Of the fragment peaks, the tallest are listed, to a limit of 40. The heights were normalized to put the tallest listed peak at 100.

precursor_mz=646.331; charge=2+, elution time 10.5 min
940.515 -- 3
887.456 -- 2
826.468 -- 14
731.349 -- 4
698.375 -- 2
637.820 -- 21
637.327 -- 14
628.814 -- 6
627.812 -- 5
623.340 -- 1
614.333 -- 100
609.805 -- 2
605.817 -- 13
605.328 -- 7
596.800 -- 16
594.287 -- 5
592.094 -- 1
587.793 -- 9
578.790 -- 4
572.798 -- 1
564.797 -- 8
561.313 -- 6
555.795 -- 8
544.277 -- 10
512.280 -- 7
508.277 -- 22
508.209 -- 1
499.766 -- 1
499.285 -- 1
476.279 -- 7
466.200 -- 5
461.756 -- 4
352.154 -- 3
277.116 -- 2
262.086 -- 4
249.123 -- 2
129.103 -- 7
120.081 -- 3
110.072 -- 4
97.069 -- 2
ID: FEKRHKNM(ox)SV
Match confidence: very high
Modified residues: oxidation on M8
Chemical formula: C55H90N18O16S
Calculated mass: 1290.6503 Da
Share of listed intensity explained: 75%
Neutral mass: 1290.647 Da
Peaks accounted for: Imm-H at 110.072; Imm-F at 120.081; a2 at 249.123; internal NM(ox) at 262.086; b2 at 277.116; y3 at 352.154; b7-H2O(2+) at 461.756; y4 at 466.200; y8-CH4SO(2+) at 476.279; y8-NH3(2+) at 499.766; y8(2+) at 508.277; b8(2+) at 544.277; b4 at 561.313; y9(2+) at 572.798; b9-H2O(2+) at 578.790; b9(2+) at 587.793; y5 at 594.287; precursor-CH4SO(2+) at 614.333; precursor-H2O(2+) at 637.327; precursor-NH3(2+) at 637.820; b5 at 698.375; y6 at 731.349; b6 at 826.468; y7 at 887.456; b7 at 940.515

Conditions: In terms of species, the sample is from Homo sapiens. Sample details: strain: HMy2.C1R transfected with HLA-B*40:02; material: B lymphoblastoid cells; extract: HLA class I-bound peptides (W6/32 immunoaffinity, acid elution). No protease was used to prepare these peptides. Mass spectrometer Q Exactive, fragmentation HCD.